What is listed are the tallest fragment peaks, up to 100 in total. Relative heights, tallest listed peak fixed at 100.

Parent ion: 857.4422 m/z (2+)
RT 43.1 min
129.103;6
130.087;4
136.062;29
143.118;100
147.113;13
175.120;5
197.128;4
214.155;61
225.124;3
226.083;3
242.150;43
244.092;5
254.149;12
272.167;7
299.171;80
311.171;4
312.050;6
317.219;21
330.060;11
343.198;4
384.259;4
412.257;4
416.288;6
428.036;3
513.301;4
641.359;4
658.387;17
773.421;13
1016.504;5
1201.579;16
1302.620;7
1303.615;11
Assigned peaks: y1 +K at 147.113 | y3 +GI at 317.219 | y4 +V at 416.288 | y6 +QN at 658.387 | y7 +D at 773.421 | y9 +NE at 1016.504 | y11 +GQ at 1201.579 | y12 +T at 1302.620 | b2 +(+57.02)-LA at 242.150 | b3 +G at 299.171 | b4 +L at 412.257 | b5 +T at 513.301 | y1-18 at 129.103 | y1-17 at 130.087 | y6-17 at 641.359 | a1 at 143.118 | a2 at 214.155 | a4 at 384.259 | internal NE-18 at 226.083 | internal NE at 244.092 | internal AGLT at 343.198
What it could be:
#1 (+57.02)-LAGLTGQNEDQNVGIK (70%)
Precursor neutral mass: 1712.870 Da

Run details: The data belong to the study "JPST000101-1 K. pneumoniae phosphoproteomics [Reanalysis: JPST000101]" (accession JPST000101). Sample origin: Klebsiella pneumoniae. Phosphoproteomics of bacteria using a phosphopeptide enrichment protocol designed to identify over 1000 phosphopeptides from a single bacterial sample, used to define serine/threonine phosphorylation motifs. The sample: extract: phosphopeptide enrichment. Protease: trypsin. Instrument = TripleTOF 5600.